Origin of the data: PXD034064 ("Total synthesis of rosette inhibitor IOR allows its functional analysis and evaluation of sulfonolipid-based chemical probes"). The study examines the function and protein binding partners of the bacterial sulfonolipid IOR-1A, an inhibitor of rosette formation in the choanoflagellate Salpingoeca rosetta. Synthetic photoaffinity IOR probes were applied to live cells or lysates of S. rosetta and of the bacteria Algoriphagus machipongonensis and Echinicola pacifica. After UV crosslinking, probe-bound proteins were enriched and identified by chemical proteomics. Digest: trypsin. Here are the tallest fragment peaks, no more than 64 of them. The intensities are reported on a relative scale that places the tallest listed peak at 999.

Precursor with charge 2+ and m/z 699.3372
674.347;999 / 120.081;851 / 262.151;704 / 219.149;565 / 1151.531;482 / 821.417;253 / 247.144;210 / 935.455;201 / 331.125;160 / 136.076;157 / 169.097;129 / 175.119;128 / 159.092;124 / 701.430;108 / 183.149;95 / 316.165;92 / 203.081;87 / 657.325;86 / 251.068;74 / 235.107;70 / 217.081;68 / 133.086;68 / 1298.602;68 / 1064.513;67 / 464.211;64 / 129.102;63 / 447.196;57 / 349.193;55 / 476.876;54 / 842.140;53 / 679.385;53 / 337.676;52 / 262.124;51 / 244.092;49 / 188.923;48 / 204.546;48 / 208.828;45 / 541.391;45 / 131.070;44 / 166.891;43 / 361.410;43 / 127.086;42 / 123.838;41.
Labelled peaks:
- 175.12: y1 +R
- 262.15: y2 +S
- 464.21: y4 +SD
- 674.35: y6 +PI
- 337.68: y6++
- 821.42: y7 +F
- 935.46: y8 +N
- 1151.53: y10 +SE
- 1298.60: y11 +F
- 247.14: b2 +VF
- 657.33: y6-NH3
- 316.17: b3-H2O
- 219.15: a2
- 217.08: SE internal
- 235.11: FS internal
- 244.09: EN internal
- 331.13: SEN internal
- 120.08: imm F
Call: VFSENFPISDSR (secure, 99%)
Molecular formula: C62H92N16O21
Monoisotopic mass: 1396.6623 Da
Mass error: -1.7 ppm
Bond coverage: 8 of 11
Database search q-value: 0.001
From protein: DNA-directed RNA polymerase subunit beta (rpoB, A0A918Q8A0)
Species: Echinicola pacifica
Precursor neutral mass: 1396.660 Da
Order taken from the database: S3-E4, P7-I8, S9-D10